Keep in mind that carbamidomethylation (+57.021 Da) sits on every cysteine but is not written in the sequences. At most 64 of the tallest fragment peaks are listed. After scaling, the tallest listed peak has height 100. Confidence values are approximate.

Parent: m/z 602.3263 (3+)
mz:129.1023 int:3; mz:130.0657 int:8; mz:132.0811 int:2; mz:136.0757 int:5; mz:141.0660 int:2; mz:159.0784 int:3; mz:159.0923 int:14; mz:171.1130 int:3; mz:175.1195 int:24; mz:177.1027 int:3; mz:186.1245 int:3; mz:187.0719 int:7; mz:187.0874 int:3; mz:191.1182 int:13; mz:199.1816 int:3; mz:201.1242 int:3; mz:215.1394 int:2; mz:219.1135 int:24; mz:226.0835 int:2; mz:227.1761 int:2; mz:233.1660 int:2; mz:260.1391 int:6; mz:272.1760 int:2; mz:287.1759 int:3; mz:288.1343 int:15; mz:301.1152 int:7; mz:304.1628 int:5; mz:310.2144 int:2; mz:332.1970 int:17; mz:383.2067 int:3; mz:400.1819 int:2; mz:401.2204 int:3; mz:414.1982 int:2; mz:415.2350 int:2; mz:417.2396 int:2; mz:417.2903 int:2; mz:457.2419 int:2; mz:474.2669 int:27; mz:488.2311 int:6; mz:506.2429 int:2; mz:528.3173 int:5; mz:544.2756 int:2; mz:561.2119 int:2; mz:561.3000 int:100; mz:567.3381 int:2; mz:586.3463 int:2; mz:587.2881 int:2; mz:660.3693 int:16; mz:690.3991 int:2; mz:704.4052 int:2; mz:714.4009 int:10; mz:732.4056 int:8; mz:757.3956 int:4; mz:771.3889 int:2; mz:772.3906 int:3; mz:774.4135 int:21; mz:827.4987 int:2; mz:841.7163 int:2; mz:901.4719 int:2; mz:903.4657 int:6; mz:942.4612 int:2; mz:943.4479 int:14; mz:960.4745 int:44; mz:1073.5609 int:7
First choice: FALITWIGENVSGLQ[+0.9840]R
Estimated probability: 99%
PTMs: deamidation on Q15; Chemical formula: C83H129N21O24; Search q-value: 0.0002; Protein: Coactosin-like protein (COTL1, Q14019); Protein positions: 76-91; Measured neutral mass: 1803.957 Da; Order not fixed by the main ion series: F1-A2, I4-W6, G13-L14
Peaks accounted for:
mz:129.1023 int:3 = ?; mz:130.0657 int:8 = ?; mz:132.0811 int:2 = ?; mz:136.0757 int:5 = ?; mz:141.0660 int:2 = ?; mz:159.0784 int:3 = internal-GE-CO; mz:159.0923 int:14 = immonium W; mz:171.1130 int:3 = internal-IG; mz:175.1195 int:24 = y1; mz:177.1027 int:3 = ?; mz:186.1245 int:3 = ?; mz:187.0719 int:7 = internal-GE; mz:187.0874 int:3 = ?; mz:191.1182 int:13 = a2; mz:199.1816 int:3 = internal-LI-CO; mz:201.1242 int:3 = ?; mz:215.1394 int:2 = internal-IT; mz:219.1135 int:24 = b2; mz:226.0835 int:2 = ?; mz:227.1761 int:2 = internal-LI; mz:233.1660 int:2 = ?; mz:260.1391 int:6 = internal-TW-CO; mz:272.1760 int:2 = ?; mz:287.1759 int:3 = ?; mz:288.1343 int:15 = internal-TW; mz:301.1152 int:7 = internal-GEN; mz:304.1628 int:5 = y2; mz:310.2144 int:2 = ?; mz:332.1970 int:17 = b3; mz:383.2067 int:3 = internal-ITW-H2O; mz:400.1819 int:2 = internal-GENV; mz:401.2204 int:3 = internal-ITW; mz:414.1982 int:2 = internal-IGEN; mz:415.2350 int:2 = ?; mz:417.2396 int:2 = ?; mz:417.2903 int:2 = ?; mz:457.2419 int:2 = y4-NH3; mz:474.2669 int:27 = y4; mz:488.2311 int:6 = ?; mz:506.2429 int:2 = ?; mz:528.3173 int:5 = b5-H2O; mz:544.2756 int:2 = y5-NH3; mz:561.2119 int:2 = ?; mz:561.3000 int:100 = y5; mz:567.3381 int:2 = ?; mz:586.3463 int:2 = ?; mz:587.2881 int:2 = ?; mz:660.3693 int:16 = y6; mz:690.3991 int:2 = ?; mz:704.4052 int:2 = ?; mz:714.4009 int:10 = b6-H2O; mz:732.4056 int:8 = b6; mz:757.3956 int:4 = ?; mz:771.3889 int:2 = ?; mz:772.3906 int:3 = ?; mz:774.4135 int:21 = y7; mz:827.4987 int:2 = ?; mz:841.7163 int:2 = ?; mz:901.4719 int:2 = ?; mz:903.4657 int:6 = y8; mz:942.4612 int:2 = y9-H2O; mz:943.4479 int:14 = y9-NH3; mz:960.4745 int:44 = y9; mz:1073.5609 int:7 = y10

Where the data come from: The biological material was derived from Homo sapiens. The digest was prepared with trypsin. Mass spectrometer: Q Exactive. Fragmentation method: HCD.